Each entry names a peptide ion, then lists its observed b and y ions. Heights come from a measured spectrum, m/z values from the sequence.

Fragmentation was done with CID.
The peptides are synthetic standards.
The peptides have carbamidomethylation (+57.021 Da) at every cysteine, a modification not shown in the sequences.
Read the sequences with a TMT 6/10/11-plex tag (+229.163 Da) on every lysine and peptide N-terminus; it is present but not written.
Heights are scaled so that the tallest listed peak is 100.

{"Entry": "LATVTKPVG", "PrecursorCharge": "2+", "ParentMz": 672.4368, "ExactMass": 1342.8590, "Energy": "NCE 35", "mz": [272.1605, 315.2128, 343.2543, 365.7367, 414.2914, 415.2709, 465.7947, 501.3133, 515.3391, 536.8602, 585.3865, 614.4075, 629.4184, 634.9208, 715.4551, 730.4661, 829.5345, 930.5822, 1001.6193, 1072.7130, 1169.7659], "y": [3, 11, 22, 1, 22, 3, 2, 4, 31, 100, 19, 36, 40, 37, 14, 34, 16, 32, 38, 5, 3], "ion": ["y3", "y4^2", "b1", "y5^2", "b2", "y6^2", "y7^2", "y8^2", "b3", "b6^2", "b7^2", "b4", "y4", "b8^2", "b5", "y5", "y6", "y7", "y8", "b6", "b7"]}

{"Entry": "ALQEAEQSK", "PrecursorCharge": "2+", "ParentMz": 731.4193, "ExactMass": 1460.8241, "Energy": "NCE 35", "mz": [301.2073, 360.7081, 376.2757, 414.2914, 463.3078, 524.7772, 542.3500, 581.3193, 591.3663, 671.3926, 720.4089, 742.4297, 791.4460, 871.4723, 920.4886, 999.5308, 1048.5472, 1086.5629, 1161.6312], "y": [33, 4, 93, 30, 41, 7, 48, 11, 44, 100, 56, 15, 67, 44, 44, 26, 33, 26, 37], "ion": ["b1", "y4^2", "y1", "b2", "y2", "y7^2", "b3", "y8^2", "y3", "b4", "y4", "b5", "y5", "b6", "y6", "b7", "y7", "b8", "y8"]}

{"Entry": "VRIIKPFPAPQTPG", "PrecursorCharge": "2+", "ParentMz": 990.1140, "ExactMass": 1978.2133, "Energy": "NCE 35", "mz": [485.3397, 499.2511, 570.2882, 598.4238, 634.8636, 656.9471, 667.3409, 705.4735, 711.5079, 740.9921, 789.5184, 814.4094, 825.9983, 853.5477, 904.0715, 911.4622, 952.5980, 1068.7657, 1165.8185, 1268.7201, 1312.8870, 1480.9768, 1578.0295, 1650.9893, 1706.0881, 1807.1359], "y": [2, 5, 1, 2, 1, 15, 4, 3, 7, 22, 26, 2, 12, 57, 100, 14, 13, 25, 1, 7, 22, 28, 1, 1, 2, 2], "ion": ["b2", "y5", "y6", "b3", "y10^2", "b7^2", "y7", "b8^2", "b4", "b9^2", "b10^2", "y8", "y13^2", "b11^2", "b12^2", "y9", "b13^2", "b5", "b6", "y10", "b7", "b9", "b10", "y13", "b11", "b12"]}

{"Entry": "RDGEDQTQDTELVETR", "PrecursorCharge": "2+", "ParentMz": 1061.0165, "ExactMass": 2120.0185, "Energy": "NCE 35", "mz": [386.2713, 405.2092, 501.2982, 504.2776, 558.3197, 596.2962, 617.3617, 660.3255, 687.3623, 688.3180, 752.8393, 802.3893, 809.3813, 847.4520, 858.9155, 923.4368, 930.4478, 962.4789, 973.9607, 1031.4955, 1090.5375, 1159.5541, 1191.5852, 1274.5811, 1319.6438, 1375.6287, 1434.6707, 1504.6713, 1620.7347, 1716.8237, 1735.7617, 1845.8663, 1946.9141], "y": [8, 3, 12, 4, 7, 1, 23, 2, 12, 4, 13, 100, 12, 90, 2, 6, 3, 10, 4, 61, 3, 2, 8, 65, 35, 1, 15, 6, 23, 3, 3, 18, 3], "ion": ["b1", "y3", "b2", "y4", "b3", "y10^2", "y5", "y11^2", "b4", "b10^2", "b11^2", "b5", "b12^2", "y7", "b13^2", "b14^2", "b6", "y8", "b15^2", "b7", "y9", "b8", "y10", "b9", "y11", "b10", "y12", "b11", "y14", "b13", "y15", "b14", "b15"]}

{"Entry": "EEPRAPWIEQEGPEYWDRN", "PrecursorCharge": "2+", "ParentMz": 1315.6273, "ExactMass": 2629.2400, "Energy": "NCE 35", "mz": [488.2554, 741.4092, 753.3315, 797.9068, 812.4464, 939.4652, 979.4268, 1020.9969, 1023.4769, 1036.4482, 1072.0032, 1095.5785, 1114.0365, 1136.5245, 1165.4908, 1171.5499, 1208.6625, 1249.6006, 1293.5494, 1337.7051, 1422.5920, 1465.7637, 1535.6761, 1594.8063, 1651.8278, 1818.8082, 1877.9231, 1889.8453], "y": [18, 12, 20, 4, 8, 6, 8, 8, 2, 58, 100, 6, 4, 16, 6, 20, 10, 32, 10, 40, 4, 8, 4, 70, 8, 10, 26, 8], "ion": ["b2", "b4", "y5", "b11^2", "b5", "b14^2", "y7", "b15^2", "y16^2", "y8", "y17^2", "b7", "b16^2", "y18^2", "y9", "b17^2", "b8", "b18^2", "y10", "b9", "y11", "b10", "y12", "b11", "b12", "y14", "b14", "y15"]}

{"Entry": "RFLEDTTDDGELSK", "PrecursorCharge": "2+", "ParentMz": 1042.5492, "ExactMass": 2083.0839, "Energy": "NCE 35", "mz": [376.2757, 386.2713, 463.3078, 533.3397, 576.3918, 604.3115, 646.4238, 754.8569, 762.4559, 775.4664, 776.3830, 811.3990, 849.9172, 854.9150, 877.4828, 890.4933, 991.5410, 992.5098, 1092.5887, 1093.5575, 1194.6051, 1207.6156, 1309.6321, 1322.6426, 1379.6641, 1438.6747, 1508.7067, 1551.7588, 1621.7906, 1698.8271, 1708.8228], "y": [8, 4, 8, 4, 14, 2, 4, 1, 100, 17, 6, 1, 2, 2, 63, 67, 4, 14, 3, 4, 63, 54, 14, 78, 1, 1, 8, 2, 5, 5, 4], "ion": ["y1", "b1", "y2", "b2", "y3", "b8^2", "b3", "b11^2", "y5", "b4", "y12^2", "b12^2", "y13^2", "b13^2", "y6", "b5", "b6", "y7", "b7", "y8", "y9", "b8", "y10", "b9", "b10", "y11", "b11", "y12", "b12", "y13", "b13"]}